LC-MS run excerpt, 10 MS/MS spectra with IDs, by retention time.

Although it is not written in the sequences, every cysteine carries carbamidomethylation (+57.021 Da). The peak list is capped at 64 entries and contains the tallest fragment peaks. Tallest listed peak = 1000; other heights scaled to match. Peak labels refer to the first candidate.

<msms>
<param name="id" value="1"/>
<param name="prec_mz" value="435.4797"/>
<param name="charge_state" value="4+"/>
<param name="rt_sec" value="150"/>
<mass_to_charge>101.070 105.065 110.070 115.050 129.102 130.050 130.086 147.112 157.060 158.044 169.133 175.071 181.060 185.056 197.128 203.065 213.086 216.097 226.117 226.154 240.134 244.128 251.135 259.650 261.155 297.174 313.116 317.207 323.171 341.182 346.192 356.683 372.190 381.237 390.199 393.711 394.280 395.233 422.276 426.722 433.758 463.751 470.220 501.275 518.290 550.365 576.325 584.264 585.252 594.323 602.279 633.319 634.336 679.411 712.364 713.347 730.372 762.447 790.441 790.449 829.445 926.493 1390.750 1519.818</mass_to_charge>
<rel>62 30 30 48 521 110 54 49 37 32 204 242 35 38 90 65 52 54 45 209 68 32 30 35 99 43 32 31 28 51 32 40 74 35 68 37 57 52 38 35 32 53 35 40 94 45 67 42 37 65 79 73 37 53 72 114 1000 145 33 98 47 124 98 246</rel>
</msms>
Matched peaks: 101.070 (immonium Q), 129.102 (y_1-H2O), 130.086 (y_1-NH3), 147.112 (y_1), 169.133 (int. PV-CO), 175.071 (a_2), 185.056 (b_2-H2O), 197.128 (int. PV), 203.065 (b_2), 213.086 (int. PD), 216.097 (int. SQ), 226.154 (int. KP), 244.128 (y_6(3+)), 251.135 (y_4-NH3(2+)), 259.650 (y_4(2+)), 261.155 (y_2), 313.116 (b_3-H2O), 341.182 (int. PDK), 356.683 (y_6-H2O(2+)), 372.190 (y_3-H2O), 390.199 (y_3), 422.276 (int. PKPV), 463.751 (y_8(2+)), 470.220 (int. PDKE), 518.290 (y_4), 576.325 (y_10(2+)), 584.264 (int. PDKEN), 633.319 (y_5), 712.364 (y_6-H2O), 713.347 (y_6-NH3), 730.372 (y_6), 829.445 (y_7), 926.493 (y_8), 1390.750 (y_12-H2O), 1519.818 (y_13-NH3)
Best candidate: DSQEKPKPVPDKENK
Reliability: confident
Mods: none | Molecular formula: C74H123N21O27 | Error: -0.0 ppm | Measured neutral mass: 1737.890 Da

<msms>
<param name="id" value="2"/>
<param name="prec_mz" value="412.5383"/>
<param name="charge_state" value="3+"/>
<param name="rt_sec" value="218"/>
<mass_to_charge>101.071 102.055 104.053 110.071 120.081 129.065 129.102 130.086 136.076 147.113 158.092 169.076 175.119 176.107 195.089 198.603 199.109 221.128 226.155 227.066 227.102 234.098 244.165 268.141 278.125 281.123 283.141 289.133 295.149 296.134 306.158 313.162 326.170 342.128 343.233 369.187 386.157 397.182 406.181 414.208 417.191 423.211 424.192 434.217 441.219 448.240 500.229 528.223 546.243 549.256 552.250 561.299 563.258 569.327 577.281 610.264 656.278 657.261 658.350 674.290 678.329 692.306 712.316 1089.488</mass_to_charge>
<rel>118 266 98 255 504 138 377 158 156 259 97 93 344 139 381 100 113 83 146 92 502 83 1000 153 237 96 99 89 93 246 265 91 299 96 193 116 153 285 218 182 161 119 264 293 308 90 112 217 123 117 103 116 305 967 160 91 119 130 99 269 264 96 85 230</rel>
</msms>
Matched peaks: 101.071 (immonium Q), 102.055 (immonium E), 110.071 (immonium H), 129.102 (y_1-H2O), 130.086 (y_1-NH3), 147.113 (y_1), 195.089 (b_2), 226.155 (y_2-H2O), 244.165 (y_2), 268.141 (a_3), 278.125 (b_3-H2O), 296.134 (b_3), 326.170 (int. PEV), 342.128 (int. DPE), 343.233 (y_3), 406.181 (b_4-H2O), 424.192 (b_4), 552.250 (b_5), 569.327 (y_5), 1089.488 (b_10)
Best candidate: GHTQQDPEVPK
Reliability: confident
Mods: none | Molecular formula: C52H82N16O19 | Error: -0.9 ppm | Measured neutral mass: 1234.593 Da

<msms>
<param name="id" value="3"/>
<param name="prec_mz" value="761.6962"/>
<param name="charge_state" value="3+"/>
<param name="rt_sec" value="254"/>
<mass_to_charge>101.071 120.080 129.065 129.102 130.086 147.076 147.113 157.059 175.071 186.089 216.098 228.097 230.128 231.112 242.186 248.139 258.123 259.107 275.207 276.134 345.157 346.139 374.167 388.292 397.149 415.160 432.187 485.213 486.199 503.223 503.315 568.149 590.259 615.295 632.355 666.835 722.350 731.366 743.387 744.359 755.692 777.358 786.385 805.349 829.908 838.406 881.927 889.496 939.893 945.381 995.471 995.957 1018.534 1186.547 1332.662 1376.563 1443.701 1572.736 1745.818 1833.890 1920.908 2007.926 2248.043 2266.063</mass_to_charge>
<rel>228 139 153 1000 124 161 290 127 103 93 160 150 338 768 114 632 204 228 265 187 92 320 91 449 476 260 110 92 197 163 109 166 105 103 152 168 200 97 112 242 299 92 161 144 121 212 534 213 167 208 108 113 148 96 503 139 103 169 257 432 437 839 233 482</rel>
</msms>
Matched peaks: 101.071 (a_1), 120.080 (immonium F), 129.102 (y_1-H2O), 130.086 (y_1-NH3), 147.076 (int. SS-CO), 147.113 (y_1), 157.059 (int. SS-H2O), 175.071 (int. SS), 186.089 (int. QG), 216.098 (int. SQ), 242.186 (int. LK), 248.139 (a_2), 258.123 (b_2-H2O), 259.107 (b_2-NH3), 275.207 (y_2), 276.134 (b_2), 345.157 (b_3-H2O), 346.139 (b_3-NH3), 374.167 (int. ASSQ), 388.292 (y_3), 432.187 (b_4-H2O), 503.223 (b_5-H2O), 503.315 (y_4), 590.259 (b_6-H2O), 632.355 (y_5), 666.835 (y_11(2+)), 722.350 (y_12-NH3(2+)), 743.387 (y_6-H2O), 755.692 (p-H2O(3+)), 786.385 (y_13-NH3(2+)), 805.349 (b_8-H2O), 829.908 (y_14-NH3(2+)), 838.406 (y_14(2+)), 881.927 (y_15(2+)), 889.496 (y_7), 939.893 (b_17-NH3(2+)), 995.471 (y_18-H2O(2+)), 995.957 (y_18-NH3(2+)), 1018.534 (y_8), 1332.662 (y_11), 1376.563 (b_13-H2O), 1443.701 (y_12-NH3), 1745.818 (y_15-NH3), 1833.890 (y_16), 1920.908 (y_17), 2007.926 (y_18)
Best candidate: QFSSASSQQGQEEKEEDLKK
Reliability: confident
Mods: none | Molecular formula: C94H151N27O39 | Error: +0.2 ppm | Measured neutral mass: 2282.067 Da

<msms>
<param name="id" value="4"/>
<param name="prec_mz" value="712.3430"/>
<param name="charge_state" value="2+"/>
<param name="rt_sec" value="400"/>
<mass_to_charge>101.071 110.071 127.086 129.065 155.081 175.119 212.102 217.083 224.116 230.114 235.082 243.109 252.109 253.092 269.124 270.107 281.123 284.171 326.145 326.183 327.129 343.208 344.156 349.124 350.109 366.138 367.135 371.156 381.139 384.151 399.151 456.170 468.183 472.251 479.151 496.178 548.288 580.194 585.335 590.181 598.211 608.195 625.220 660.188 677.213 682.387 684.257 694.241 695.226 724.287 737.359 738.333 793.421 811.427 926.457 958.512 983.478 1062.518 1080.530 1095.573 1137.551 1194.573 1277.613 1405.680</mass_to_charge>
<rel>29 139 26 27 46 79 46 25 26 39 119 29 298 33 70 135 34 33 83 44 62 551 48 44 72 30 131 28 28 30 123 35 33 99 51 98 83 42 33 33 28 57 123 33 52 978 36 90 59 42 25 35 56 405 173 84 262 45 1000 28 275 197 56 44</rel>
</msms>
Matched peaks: 101.071 (a_2), 127.086 (int. GP-CO), 129.065 (b_2), 155.081 (int. GP), 175.119 (y_1), 212.102 (b_3-H2O), 230.114 (b_3), 269.124 (b_4-H2O), 270.107 (int. PGD), 326.145 (b_5-H2O), 326.183 (y_3-NH3), 327.129 (int. GPGD), 343.208 (y_3), 344.156 (b_5), 399.151 (int. PGDE), 472.251 (y_4), 585.335 (y_5), 682.387 (y_6), 724.287 (b_9-H2O), 793.421 (y_7-H2O), 811.427 (y_7), 926.457 (y_8), 983.478 (y_9), 1062.518 (y_10-H2O), 1080.530 (y_10), 1137.551 (y_11), 1194.573 (y_12), 1277.613 (y_13-H2O)
Best candidate: GATGGPGDEPLEPAR
Reliability: confident
Mods: none | Molecular formula: C59H94N18O23 | Error: -1.7 ppm | Measured neutral mass: 1422.671 Da

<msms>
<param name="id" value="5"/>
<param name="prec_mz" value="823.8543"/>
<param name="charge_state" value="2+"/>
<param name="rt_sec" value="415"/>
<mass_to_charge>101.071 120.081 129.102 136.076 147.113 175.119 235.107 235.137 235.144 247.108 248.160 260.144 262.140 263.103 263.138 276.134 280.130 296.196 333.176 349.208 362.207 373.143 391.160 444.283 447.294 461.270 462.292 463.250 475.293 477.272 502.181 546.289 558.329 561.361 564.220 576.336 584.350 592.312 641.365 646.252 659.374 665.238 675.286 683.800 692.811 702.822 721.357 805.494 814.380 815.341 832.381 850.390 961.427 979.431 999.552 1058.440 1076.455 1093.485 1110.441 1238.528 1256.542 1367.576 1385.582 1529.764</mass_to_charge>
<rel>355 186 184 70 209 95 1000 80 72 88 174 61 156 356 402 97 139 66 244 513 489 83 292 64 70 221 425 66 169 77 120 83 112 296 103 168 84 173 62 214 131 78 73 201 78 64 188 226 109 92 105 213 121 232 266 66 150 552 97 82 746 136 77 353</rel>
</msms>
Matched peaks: 101.071 (immonium Q), 120.081 (immonium F), 129.102 (y_1-H2O), 136.076 (immonium Y), 147.113 (y_1), 235.107 (a_2), 260.144 (int. MK), 262.140 (y_2), 263.103 (b_2), 276.134 (int. FQ), 333.176 (y_3), 391.160 (b_3), 461.270 (y_4), 502.181 (int. NEEE), 592.312 (y_5), 683.800 (y_11-H2O(2+)), 692.811 (y_11(2+)), 721.357 (y_6), 815.341 (p-NH3(2+)), 832.381 (y_7-H2O), 850.390 (y_7), 961.427 (y_8-H2O), 979.431 (y_8), 1076.455 (y_9-NH3), 1093.485 (y_9), 1238.528 (y_10-H2O), 1256.542 (y_10), 1385.582 (b_11)
Best candidate: DFQYNEEEMKADK
Reliability: confident
Mods: none | Molecular formula: C70H103N17O27S | Error: +0.6 ppm | Measured neutral mass: 1645.694 Da

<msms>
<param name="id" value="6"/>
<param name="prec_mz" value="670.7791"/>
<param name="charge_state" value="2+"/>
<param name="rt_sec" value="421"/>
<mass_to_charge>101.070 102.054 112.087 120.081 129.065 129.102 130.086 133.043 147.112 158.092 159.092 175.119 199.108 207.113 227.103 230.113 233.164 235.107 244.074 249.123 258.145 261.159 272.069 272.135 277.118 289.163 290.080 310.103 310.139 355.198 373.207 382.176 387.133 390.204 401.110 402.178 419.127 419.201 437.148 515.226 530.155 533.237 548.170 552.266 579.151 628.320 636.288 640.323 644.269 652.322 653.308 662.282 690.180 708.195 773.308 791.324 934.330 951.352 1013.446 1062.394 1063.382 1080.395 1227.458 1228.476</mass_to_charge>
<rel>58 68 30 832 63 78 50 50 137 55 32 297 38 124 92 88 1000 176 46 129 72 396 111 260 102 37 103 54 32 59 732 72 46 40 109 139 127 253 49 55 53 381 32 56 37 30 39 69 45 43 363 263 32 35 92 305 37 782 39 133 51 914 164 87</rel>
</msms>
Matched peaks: 102.054 (immonium E), 120.081 (immonium F), 129.102 (y_1-H2O), 130.086 (y_1-NH3), 133.043 (immonium C(cam)), 147.112 (y_1), 199.108 (int. PE-CO), 227.103 (int. PE), 233.164 (a_2), 249.123 (int. FE-CO), 258.145 (y_2-H2O), 261.159 (b_2), 272.069 (int. EC-H2O), 277.118 (int. FE), 290.080 (int. EC), 355.198 (y_3-H2O), 373.207 (y_3), 387.133 (int. ECP), 390.204 (b_3), 437.148 (int. FEC), 515.226 (y_4-H2O), 533.237 (y_4), 579.151 (int. CEEC), 644.269 (y_5-H2O), 662.282 (y_5), 773.308 (y_6-H2O), 791.324 (y_6), 934.330 (y_7-NH3), 951.352 (y_7), 1062.394 (y_8-H2O), 1080.395 (y_8), 1227.458 (y_9)
Best candidate: LFECEECPEK
Reliability: confident
Mods: only the fixed ones | Molecular formula: C56H85N13O21S2 | Error: +0.9 ppm | Measured neutral mass: 1339.544 Da

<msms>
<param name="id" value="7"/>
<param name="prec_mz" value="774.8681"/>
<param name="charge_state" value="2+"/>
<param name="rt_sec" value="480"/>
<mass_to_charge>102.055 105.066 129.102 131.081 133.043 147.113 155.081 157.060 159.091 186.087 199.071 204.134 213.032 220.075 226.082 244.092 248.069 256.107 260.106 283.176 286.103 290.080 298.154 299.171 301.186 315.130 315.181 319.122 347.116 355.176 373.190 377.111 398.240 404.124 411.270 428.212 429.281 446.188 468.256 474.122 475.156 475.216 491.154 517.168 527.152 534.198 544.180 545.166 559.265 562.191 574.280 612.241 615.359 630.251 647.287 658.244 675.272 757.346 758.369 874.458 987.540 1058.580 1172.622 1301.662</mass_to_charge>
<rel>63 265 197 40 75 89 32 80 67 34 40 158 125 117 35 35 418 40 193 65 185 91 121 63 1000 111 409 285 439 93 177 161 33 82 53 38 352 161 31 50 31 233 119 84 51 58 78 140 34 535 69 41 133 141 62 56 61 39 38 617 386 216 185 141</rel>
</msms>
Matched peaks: 102.055 (immonium E), 129.102 (y_1-H2O), 133.043 (immonium C(cam)), 147.113 (y_1), 155.081 (int. PG), 159.091 (immonium W), 186.087 (int. NA), 204.134 (y_2), 220.075 (a_2), 226.082 (int. EN-H2O), 244.092 (int. EN), 248.069 (b_2), 260.106 (int. VC), 283.176 (y_3-H2O), 290.080 (int. CE), 299.171 (int. NAI), 301.186 (y_3), 315.130 (int. ENA), 315.181 (int. WK), 319.122 (int. CW-CO), 347.116 (int. CW), 373.190 (int. IVC), 377.111 (b_3), 398.240 (int. NAIV), 404.124 (int. CEN), 411.270 (y_4-H2O), 428.212 (int. ENAI), 429.281 (y_4), 446.188 (int. VCW), 475.156 (int. CENA), 491.154 (b_4), 534.198 (a_5), 544.180 (b_5-H2O), 545.166 (b_5-NH3), 559.265 (int. IVCW), 562.191 (b_5), 574.280 (int. VCWK), 615.359 (y_5), 658.244 (b_6-NH3), 675.272 (b_6), 758.369 (y_6-NH3), 874.458 (y_7), 987.540 (y_8), 1058.580 (y_9), 1172.622 (y_10), 1301.662 (y_11)
Best candidate: SCENAIVCWKPGK
Reliability: confident
Mods: only the fixed ones | Molecular formula: C66H105N19O20S2 | Error: -0.5 ppm | Measured neutral mass: 1547.722 Da

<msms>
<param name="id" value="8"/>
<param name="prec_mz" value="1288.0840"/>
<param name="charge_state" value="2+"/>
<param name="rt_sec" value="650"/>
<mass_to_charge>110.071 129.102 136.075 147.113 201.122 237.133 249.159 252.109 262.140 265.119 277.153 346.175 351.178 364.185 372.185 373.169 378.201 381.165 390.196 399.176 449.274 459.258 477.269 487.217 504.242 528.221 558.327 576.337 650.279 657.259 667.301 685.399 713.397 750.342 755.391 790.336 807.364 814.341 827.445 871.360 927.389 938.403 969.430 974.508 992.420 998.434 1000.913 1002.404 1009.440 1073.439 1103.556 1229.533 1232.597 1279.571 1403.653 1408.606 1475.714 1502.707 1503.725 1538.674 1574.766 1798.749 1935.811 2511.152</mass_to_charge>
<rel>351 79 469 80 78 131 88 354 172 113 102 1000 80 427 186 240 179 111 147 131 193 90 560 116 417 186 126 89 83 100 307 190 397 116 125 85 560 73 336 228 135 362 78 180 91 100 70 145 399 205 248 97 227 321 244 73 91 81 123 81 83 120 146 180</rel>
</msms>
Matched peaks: 110.071 (immonium H), 129.102 (y_1-H2O), 136.075 (immonium Y), 147.113 (y_1), 201.122 (b_2), 237.133 (int. VH), 249.159 (int. YL-CO), 252.109 (int. HN), 262.140 (y_2), 265.119 (int. TY), 277.153 (int. YL), 346.175 (b_3-H2O), 351.178 (int. VHN), 364.185 (b_3), 372.185 (y_3-H2O), 373.169 (y_3-NH3), 378.201 (int. TYL), 390.196 (y_3), 399.176 (int. HNF), 449.274 (a_4), 459.258 (b_4-H2O), 477.269 (b_4), 487.217 (y_4-NH3), 504.242 (y_4), 528.221 (int. HNFE), 558.327 (b_5-H2O), 576.337 (b_5), 650.279 (y_5-NH3), 667.301 (y_5), 685.399 (a_6), 713.397 (b_6), 750.342 (y_6-CH4SO), 807.364 (y_7-CH4SO), 814.341 (y_6), 827.445 (b_7), 871.360 (y_7), 938.403 (y_8-CH4SO), 974.508 (b_8), 1002.404 (y_8), 1009.440 (y_9-CH4SO), 1073.439 (y_9), 1103.556 (b_9), 1229.533 (y_11), 1232.597 (b_10), 1279.571 (p-NH3(2+)), 1403.653 (b_13), 1408.606 (y_14-CH4SO), 1502.707 (b_14)
Best candidate: VTYLVHNFEEGGGVAMGM(ox)YNQDK
Reliability: confident
Mods: oxidation on M18 | Molecular formula: C112H167N29O37S2 | Error: +0.6 ppm | Measured neutral mass: 2574.153 Da

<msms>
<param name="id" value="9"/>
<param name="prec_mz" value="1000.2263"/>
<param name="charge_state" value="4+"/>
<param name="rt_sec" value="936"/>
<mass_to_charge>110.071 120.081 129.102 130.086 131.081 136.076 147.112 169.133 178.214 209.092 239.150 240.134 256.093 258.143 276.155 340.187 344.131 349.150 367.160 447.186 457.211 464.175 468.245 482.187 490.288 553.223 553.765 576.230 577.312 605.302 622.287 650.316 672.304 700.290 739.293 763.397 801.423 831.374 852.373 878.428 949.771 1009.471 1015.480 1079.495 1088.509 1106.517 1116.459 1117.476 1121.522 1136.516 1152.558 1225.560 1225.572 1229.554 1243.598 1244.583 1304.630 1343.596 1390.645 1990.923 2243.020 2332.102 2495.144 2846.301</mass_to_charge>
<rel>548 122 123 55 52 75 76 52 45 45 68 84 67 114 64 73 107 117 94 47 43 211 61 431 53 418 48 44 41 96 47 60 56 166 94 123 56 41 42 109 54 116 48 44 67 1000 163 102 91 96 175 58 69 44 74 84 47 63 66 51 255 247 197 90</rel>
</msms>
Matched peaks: 110.071 (immonium H), 120.081 (immonium F), 129.102 (y_1-H2O), 130.086 (y_1-NH3), 136.076 (immonium Y), 147.112 (y_1), 209.092 (b_2), 258.143 (y_2-H2O), 276.155 (y_2), 340.187 (int. PLE), 349.150 (b_4-H2O), 367.160 (b_4), 447.186 (int. PDYA), 457.211 (int. PMDL), 464.175 (b_5-H2O), 468.245 (int. PLEQ), 482.187 (b_5), 490.288 (y_4), 553.223 (b_6), 553.765 (y_9(2+)), 576.230 (int. PDYAE), 605.302 (int. PLEQH), 622.287 (y_10(2+)), 650.316 (y_5), 700.290 (b_7), 739.293 (int. PDYAEY), 763.397 (y_6), 878.428 (y_7), 1009.471 (y_8), 1015.480 (y_16(2+)), 1088.509 (y_9-H2O), 1106.517 (y_9), 1121.522 (y_18(2+)), 1152.558 (b_11), 1225.572 (y_10-H2O), 1243.598 (y_10), 1304.630 (b_23(2+)), 1390.645 (y_11), 2332.102 (b_21), 2495.144 (b_22), 2846.301 (y_23)
Best candidate: (pyro)-QPGTDAFQKPVPLEQHPDYAEYIFHPMDLCTLEK
Reliability: confident
Mods: cyclisation to pyroglutamate on the N-terminus | Molecular formula: C182H265N43O55S2 | Error: +1.5 ppm | Measured neutral mass: 3996.876 Da

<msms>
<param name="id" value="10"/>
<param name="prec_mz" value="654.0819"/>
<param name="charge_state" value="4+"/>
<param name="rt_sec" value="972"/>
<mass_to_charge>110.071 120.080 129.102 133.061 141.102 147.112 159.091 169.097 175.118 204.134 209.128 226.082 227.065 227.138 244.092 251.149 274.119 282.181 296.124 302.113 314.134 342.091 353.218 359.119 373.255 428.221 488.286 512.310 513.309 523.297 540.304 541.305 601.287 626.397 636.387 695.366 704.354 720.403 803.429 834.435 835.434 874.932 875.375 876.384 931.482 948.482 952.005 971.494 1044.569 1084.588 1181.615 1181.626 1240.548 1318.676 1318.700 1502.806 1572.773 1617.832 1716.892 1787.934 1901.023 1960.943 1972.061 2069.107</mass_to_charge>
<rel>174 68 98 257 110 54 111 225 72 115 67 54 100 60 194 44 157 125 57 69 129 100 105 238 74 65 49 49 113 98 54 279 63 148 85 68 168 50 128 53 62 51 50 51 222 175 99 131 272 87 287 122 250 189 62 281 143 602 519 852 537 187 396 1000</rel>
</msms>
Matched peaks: 110.071 (immonium H), 141.102 (int. PA-CO), 159.091 (immonium W), 169.097 (int. PA), 175.118 (y_1), 226.082 (b_2-H2O), 227.065 (b_2-NH3), 244.092 (b_2), 251.149 (int. HL), 274.119 (int. DW-CO), 282.181 (int. PAL), 302.113 (int. DW), 342.091 (b_3-NH3), 353.218 (int. PALA), 359.119 (b_3), 373.255 (y_3), 488.286 (y_4), 695.366 (y_12(2+)), 704.354 (y_6), 803.429 (y_7), 931.482 (y_8), 1044.569 (y_9), 1181.626 (y_10), 1318.676 (y_11), 1502.806 (y_13), 1617.832 (y_14), 1716.892 (y_15), 1787.934 (y_16), 1901.023 (y_17), 1972.061 (y_18), 2069.107 (y_19)
Best candidate: DQDWPALAVDLAHHLQVSEDVVR
Reliability: confident
Mods: none | Molecular formula: C115H177N33O37 | Error: +0.1 ppm | Measured neutral mass: 2612.298 Da

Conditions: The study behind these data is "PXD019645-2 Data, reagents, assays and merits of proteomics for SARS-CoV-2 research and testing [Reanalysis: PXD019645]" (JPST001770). Cleavage enzyme: trypsin. Instrument = Orbitrap Fusion Lumos.